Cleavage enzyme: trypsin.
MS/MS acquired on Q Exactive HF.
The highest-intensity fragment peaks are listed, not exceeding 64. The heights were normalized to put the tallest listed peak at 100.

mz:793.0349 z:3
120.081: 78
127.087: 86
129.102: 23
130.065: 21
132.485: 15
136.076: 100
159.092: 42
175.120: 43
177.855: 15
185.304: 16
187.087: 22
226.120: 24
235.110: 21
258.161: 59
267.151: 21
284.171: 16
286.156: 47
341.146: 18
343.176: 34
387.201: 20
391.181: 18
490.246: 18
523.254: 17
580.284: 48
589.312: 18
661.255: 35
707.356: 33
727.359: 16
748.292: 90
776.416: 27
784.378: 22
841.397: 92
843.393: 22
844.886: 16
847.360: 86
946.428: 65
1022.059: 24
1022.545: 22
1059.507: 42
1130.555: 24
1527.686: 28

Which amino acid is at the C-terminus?
Lysine, symbol K.

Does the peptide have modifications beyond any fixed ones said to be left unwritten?
Yes, modified as follows: carbamidomethylation on C7, carbamidomethylation on C18 and carbamidomethylation on C19.

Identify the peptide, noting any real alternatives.
1. VWGFVTC(+57.02)GPNEALVVSGC(+57.02)C(+57.02)HK - secure

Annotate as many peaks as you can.
y2	284.17
y5	661.26
y6	748.29
y7	847.36
y8	946.43
y9	1059.51
y10	1130.56
y14	1527.69
b2	286.16
b3	343.18
b4	490.25
b5	589.31
y1-18	129.10
a2	258.16
int(PNE)	341.15
imm. F	120.08
imm. W	159.09

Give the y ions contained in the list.
y2, y5, y6, y7, y8, y9, y10 and y14.

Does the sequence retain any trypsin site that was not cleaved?
Zero.